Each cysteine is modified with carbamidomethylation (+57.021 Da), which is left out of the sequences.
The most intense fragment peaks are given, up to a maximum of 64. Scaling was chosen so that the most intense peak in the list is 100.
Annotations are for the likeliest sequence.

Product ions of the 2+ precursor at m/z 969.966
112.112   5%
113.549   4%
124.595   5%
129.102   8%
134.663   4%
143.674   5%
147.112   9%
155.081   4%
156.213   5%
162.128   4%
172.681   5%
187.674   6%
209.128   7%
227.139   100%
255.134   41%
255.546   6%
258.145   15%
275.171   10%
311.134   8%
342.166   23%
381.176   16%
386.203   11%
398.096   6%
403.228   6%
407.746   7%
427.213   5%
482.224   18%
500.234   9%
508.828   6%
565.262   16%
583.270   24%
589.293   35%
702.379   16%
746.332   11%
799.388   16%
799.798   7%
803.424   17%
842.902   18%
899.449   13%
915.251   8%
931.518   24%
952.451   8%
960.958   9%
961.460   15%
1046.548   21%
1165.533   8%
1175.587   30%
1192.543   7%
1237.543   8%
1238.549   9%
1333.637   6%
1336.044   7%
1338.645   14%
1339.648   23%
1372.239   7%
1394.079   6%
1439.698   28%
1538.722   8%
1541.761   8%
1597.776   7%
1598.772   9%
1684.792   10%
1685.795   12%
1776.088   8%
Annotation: 147.112 y_1 +K | 275.171 y_2 +Q | 403.228 y_3 +Q | 589.293 y_5 +GE | 702.379 y_6 +L | 803.424 y_7 +T | 931.518 y_8 +K | 1046.548 y_9 +D | 1175.587 y_10 +E | 1338.645 y_11 +Y | 1439.698 y_12 +T | 1597.776 y_14 +GT | 799.388 y_14++ | 1684.792 y_15 +S | 842.902 y_15++ | 899.449 y_16++ +L | 255.134 b_2 +(+26)-DL | 342.166 b_3 +S | 500.234 b_5 +GT | 1237.543 b_11 | 129.102 y_1-H2O | 258.145 y_2-NH3 | 386.203 y_3-NH3 | 381.176 b_4-H2O | 482.224 b_5-H2O | 583.270 b_6-H2O | 746.332 b_7-H2O | 227.139 a_2 | 960.958 precursor-H2O++ | 961.460 precursor-NH3++ | 1238.549 b_11 13C | 1598.772 y_14 13C | 1685.795 y_15 13C
Best hit: (+26)-DLSGTTYEDKTLGEQQK
Match probability: 85%
Alternatives: anything else (15%)
PTMs: an acetaldehyde adduct on the N-terminus; Matched intensity: 74%; Cleavages seen: 14 of 16; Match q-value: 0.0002; Observed mass: 1937.917 Da; Stretches of unproven order: G4-T5, G13-E14

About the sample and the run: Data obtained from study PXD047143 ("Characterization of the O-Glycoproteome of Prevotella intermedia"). This sample is of Prevotella intermedia ATCC 25611 = DSM 20706 origin. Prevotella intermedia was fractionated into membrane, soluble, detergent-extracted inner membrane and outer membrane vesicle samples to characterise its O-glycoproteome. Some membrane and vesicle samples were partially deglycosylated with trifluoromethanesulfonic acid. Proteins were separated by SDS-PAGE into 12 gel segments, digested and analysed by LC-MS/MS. Peptides were generated by digestion with trypsin. The data come from Orbitrap Fusion Lumos.